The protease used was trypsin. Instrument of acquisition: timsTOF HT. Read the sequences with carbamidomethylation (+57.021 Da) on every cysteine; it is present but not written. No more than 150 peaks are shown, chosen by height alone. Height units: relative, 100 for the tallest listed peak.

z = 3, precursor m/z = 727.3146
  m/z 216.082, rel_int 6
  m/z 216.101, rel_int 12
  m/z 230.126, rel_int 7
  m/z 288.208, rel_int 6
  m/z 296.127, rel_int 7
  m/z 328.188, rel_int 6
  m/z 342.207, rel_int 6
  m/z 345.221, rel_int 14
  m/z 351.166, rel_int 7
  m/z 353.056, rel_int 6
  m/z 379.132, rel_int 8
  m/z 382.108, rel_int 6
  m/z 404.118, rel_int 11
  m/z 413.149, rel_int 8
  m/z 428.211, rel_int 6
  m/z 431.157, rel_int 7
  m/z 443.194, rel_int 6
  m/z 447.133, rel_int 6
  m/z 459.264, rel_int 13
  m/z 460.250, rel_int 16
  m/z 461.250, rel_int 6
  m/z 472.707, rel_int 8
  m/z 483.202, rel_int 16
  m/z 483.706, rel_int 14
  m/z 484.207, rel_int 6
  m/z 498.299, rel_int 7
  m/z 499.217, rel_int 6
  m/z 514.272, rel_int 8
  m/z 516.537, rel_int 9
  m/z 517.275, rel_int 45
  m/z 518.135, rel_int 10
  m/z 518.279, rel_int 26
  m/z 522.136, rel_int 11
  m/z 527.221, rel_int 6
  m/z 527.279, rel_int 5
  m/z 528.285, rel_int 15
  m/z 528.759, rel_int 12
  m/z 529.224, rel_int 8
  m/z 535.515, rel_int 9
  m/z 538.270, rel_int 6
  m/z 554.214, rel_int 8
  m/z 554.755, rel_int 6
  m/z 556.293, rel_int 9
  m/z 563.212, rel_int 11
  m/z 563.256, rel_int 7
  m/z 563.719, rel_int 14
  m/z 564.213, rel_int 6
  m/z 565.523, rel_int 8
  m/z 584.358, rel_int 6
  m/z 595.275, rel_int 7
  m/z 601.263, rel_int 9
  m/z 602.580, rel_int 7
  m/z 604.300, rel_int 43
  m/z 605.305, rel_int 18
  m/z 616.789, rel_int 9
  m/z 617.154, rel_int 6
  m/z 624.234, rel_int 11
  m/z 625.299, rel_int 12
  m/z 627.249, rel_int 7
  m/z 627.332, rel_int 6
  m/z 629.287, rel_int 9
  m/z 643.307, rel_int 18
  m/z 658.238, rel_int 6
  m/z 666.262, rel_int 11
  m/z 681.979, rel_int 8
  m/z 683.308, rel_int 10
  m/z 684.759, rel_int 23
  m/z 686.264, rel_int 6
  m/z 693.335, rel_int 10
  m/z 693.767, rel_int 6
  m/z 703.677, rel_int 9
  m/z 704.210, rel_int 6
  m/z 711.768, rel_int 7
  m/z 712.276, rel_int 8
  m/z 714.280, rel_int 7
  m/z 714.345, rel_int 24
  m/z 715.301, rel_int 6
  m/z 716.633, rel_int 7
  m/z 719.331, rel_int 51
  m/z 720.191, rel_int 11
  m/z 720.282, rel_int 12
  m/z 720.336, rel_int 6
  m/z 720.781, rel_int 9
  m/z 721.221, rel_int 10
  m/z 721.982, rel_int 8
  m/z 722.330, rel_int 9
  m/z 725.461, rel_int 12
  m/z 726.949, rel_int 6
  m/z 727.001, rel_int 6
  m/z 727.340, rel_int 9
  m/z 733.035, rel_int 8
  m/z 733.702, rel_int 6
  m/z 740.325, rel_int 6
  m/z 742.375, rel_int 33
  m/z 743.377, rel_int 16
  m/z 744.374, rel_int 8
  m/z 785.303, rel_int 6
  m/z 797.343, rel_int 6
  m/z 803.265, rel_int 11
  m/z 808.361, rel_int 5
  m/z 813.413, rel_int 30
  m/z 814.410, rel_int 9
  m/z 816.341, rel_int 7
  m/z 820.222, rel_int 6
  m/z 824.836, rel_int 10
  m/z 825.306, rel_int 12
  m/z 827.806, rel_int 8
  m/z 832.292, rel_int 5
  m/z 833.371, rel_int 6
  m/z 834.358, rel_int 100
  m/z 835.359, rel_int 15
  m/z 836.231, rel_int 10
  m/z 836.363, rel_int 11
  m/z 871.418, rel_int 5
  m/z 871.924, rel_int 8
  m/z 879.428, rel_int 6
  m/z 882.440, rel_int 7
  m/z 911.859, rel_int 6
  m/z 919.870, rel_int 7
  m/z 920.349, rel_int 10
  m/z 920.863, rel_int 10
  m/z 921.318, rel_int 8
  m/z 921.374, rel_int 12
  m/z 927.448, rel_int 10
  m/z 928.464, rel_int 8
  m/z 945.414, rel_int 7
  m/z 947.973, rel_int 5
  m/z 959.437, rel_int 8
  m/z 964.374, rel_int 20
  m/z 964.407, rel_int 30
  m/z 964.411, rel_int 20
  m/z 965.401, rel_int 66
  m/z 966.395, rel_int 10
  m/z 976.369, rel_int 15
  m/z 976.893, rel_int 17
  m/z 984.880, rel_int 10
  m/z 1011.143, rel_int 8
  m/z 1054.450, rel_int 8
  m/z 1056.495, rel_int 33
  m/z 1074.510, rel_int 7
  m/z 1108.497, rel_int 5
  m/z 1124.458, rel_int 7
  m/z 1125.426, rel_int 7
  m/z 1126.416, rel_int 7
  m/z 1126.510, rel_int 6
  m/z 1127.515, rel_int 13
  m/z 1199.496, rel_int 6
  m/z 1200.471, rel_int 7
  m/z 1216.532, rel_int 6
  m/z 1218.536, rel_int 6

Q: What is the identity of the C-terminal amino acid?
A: Arginine, symbol R.

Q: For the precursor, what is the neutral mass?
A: The expression (m/z − 1.00728) × 3 evaluates to 2178.922 Da.

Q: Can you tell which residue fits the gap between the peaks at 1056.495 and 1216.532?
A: Subtraction gives 160.037, which matches the residue mass of cysteine (C) with carbamidomethylation (160.031).

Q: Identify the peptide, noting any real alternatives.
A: IVEWDVANECMDDSGNGLR (firm, 99%)

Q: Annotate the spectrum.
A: 345.221 is y3, 459.264 is y4, 833.371 is y8, 964.411 is y9, 1124.458 is y10, 627.249 is y11^2, 919.870 is y16^2, 342.207 is b3, 528.285 is b4, 643.307 is b5, 742.375 is b6, 813.413 is b7, 927.448 is b8, 1056.495 is b9, 1216.532 is b10, 351.166 is y7-NH3^2, 816.341 is y8-NH3, 554.214 is y10-NH3^2, 625.299 is b5-H2O, 1199.496 is b10-NH3, 743.377 is b6 13C, 744.374 is b6 13C2, 814.410 is b7 13C

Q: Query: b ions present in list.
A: b3, b4, b5, b6, b7, b8, b9 and b10.

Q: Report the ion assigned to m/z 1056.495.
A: The peak at m/z 1056.495 is the ion b9, which here means the first 9 residues (IVEWDVANE), charge 1+.

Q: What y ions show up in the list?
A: y3, y4, y8, y9, y10, y11 and y16.

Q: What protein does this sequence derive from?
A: Endo-1,4-beta-xylanase Z (xynZ, P10478), residues 637 to 655.